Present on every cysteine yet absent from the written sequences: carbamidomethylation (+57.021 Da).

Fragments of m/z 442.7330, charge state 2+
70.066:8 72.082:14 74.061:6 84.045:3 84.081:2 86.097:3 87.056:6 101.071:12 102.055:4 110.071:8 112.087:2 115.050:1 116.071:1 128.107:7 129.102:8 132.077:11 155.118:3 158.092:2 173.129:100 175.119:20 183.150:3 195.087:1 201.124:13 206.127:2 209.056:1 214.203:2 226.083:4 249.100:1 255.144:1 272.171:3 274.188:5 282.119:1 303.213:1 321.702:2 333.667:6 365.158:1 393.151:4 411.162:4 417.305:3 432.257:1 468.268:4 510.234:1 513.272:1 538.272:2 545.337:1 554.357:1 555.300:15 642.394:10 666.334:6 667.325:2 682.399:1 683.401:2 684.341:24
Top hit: TVESGHVR, probability 0.99
Modifications: none
Molecular formula: C36H61N13O13
Calculated mass: 883.4512 Da
Cleavages seen: 5 of 7
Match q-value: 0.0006
Observed mass: 883.451 Da
Assignments: 72.082: imm. V; 74.061: a1; 84.045: imm. E-H2O; 102.055: imm. E; 110.071: imm. H; 112.087: imm. R-NH3; 158.092: y1-NH3; 173.129: a2; 175.119: y1; 195.087: int(GH); 201.124: b2; 274.188: y2; 282.119: int(SGH); 333.667: y6-H2O++; 411.162: int(ESGH); 468.268: y4; 538.272: y5-NH3; 555.300: y5; 666.334: y6-H2O; 684.341: y6

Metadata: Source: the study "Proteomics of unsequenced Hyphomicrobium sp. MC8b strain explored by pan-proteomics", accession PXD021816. Source organism: Hyphomicrobium sp. MC8b. Sample details: strain: MC8b; material: cells; medium: mineral minimal medium; time: exponential phase; genome: PRJEB40967. Digestion protease: trypsin. Recorded on Q Exactive HF.